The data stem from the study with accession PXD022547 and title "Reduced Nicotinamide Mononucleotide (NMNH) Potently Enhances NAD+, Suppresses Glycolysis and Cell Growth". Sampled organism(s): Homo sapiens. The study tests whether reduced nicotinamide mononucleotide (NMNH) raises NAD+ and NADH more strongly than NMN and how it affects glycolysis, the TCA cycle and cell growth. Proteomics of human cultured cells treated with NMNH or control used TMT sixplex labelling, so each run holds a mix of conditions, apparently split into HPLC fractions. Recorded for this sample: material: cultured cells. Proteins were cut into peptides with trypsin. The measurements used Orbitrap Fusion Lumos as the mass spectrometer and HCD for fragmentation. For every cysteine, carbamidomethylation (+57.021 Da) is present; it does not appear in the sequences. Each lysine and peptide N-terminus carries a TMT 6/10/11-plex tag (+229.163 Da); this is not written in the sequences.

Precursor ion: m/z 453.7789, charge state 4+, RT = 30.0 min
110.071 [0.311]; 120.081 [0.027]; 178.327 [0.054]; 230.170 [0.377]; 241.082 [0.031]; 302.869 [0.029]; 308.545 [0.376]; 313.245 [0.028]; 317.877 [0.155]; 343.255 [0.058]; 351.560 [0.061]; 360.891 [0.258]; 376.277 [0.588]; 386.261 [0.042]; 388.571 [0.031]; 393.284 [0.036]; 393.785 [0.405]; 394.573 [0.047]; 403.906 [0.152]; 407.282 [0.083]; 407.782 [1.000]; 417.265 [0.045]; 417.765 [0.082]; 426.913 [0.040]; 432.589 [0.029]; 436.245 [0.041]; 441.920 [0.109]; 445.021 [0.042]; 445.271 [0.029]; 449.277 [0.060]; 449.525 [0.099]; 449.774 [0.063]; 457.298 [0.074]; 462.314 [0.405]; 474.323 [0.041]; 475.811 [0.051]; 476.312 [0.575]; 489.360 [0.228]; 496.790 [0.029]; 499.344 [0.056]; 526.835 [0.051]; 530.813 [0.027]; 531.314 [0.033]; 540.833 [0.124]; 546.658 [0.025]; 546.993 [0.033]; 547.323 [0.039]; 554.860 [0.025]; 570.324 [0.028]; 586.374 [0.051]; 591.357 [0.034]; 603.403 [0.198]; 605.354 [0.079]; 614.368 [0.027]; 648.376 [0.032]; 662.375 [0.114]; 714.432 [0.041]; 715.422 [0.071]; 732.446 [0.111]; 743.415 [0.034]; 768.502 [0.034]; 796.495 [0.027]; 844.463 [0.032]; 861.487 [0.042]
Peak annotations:
376.277: y1 +K
489.360: y2 +L
603.403: y3 +N
732.446: y4 +E
861.487: y5 +E
343.255: b1 +L
457.298: b2 +N
407.782: b3²⁺ +K
476.312: b4²⁺ +H
317.877: b4³⁺
540.833: b5²⁺ +E
360.891: b5³⁺
605.354: b6²⁺ +E
403.906: b6³⁺
662.375: b7²⁺ +N
441.920: b7³⁺
586.374: y3-NH3
714.432: y4-H2O
715.422: y4-NH3
844.463: y5-NH3
449.277: precursor-H2O⁴⁺
449.525: precursor-NH3⁴⁺
110.071: immonium H
230.170: tag ion
449.774: precursor-NH3⁴⁺+i
Top hit: LNKHEENLK
Estimated probability: 99%
Chemical formula: C72[13C]12H141N18[15N]3O22; Calculated mass: 1811.0874 Da; Precursor error: -0.5 ppm; Share of listed intensity explained: 66%; Cleavages seen: 8 of 8; Precursor neutral mass: 1811.086 Da; Order not fixed by the main ion series: none